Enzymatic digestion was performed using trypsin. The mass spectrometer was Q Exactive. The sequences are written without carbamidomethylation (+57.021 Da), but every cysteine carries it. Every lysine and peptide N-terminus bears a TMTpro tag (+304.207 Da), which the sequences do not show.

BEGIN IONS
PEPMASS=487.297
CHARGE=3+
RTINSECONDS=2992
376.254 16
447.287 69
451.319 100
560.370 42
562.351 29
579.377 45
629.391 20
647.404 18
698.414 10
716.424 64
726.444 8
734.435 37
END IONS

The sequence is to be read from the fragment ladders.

The 3+ precursor ion, m/z 487.297, has neutral mass 1458.869 Da.

y series, C-terminal residue first, counted from water plus a proton (19.018):
y1 451.319: +432.301 = K(+304.21)
y2 579.377: +128.058 = Q
y3 726.444: +147.067 = F
Subtracting the last y ion from MH+: 733.43 = a stretch of undetermined residues

b series, N-terminal end first, starting from the mass of a proton (1.007):
b1 376.254: +375.247 = A with the terminal +304.21
b2 447.287: +71.033 = A
b3 560.370: +113.083 = L/I
b4 647.404: +87.034 = S
b5 734.435: +87.031 = S
What remains between the final b ion and the whole peptide (MH+, less water)? 707.43 = a stretch of undetermined residues

The matched peptide reads AALSSFQK and has a calculated mass of 1458.869 Da. Caveat: nothing in these steps tells L from I.

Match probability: 99%
Peaks accounted for: b1 at 376.25, b2 at 447.29, y1 at 451.32, b3 at 560.37, y2-NH3 at 562.35, y2 at 579.38, b4-H2O at 629.39, b4 at 647.40, b5-H2O at 716.42, y3 at 726.44, b5 at 734.44